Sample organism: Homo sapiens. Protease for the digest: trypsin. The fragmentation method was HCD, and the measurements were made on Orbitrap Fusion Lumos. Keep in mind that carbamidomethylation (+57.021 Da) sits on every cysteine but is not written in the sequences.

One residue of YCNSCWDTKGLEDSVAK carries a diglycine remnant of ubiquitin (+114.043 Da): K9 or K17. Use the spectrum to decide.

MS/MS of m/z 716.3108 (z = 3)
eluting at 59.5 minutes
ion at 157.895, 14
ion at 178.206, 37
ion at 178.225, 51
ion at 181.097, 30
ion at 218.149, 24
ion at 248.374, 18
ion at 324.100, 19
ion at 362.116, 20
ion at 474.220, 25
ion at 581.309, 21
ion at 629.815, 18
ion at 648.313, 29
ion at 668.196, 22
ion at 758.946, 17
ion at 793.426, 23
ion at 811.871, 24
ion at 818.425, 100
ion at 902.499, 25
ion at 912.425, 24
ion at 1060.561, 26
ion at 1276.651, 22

The site is K9, and the peptide is written YCNSCWDTK[+114.0429]GLEDSVAK. The assignment to K9 agrees with y2 at 218.149, y6 at 648.313 and y8 at 818.425, while the assignment to K17 does not.

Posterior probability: 99%
Interpreted peaks:
218.149 y2
648.313 y6
818.425 y8
1060.561 y9
581.309 y10²⁺
1276.651 y11
811.871 y13²⁺
912.425 y15²⁺
324.100 b2
629.815 y11-H2O²⁺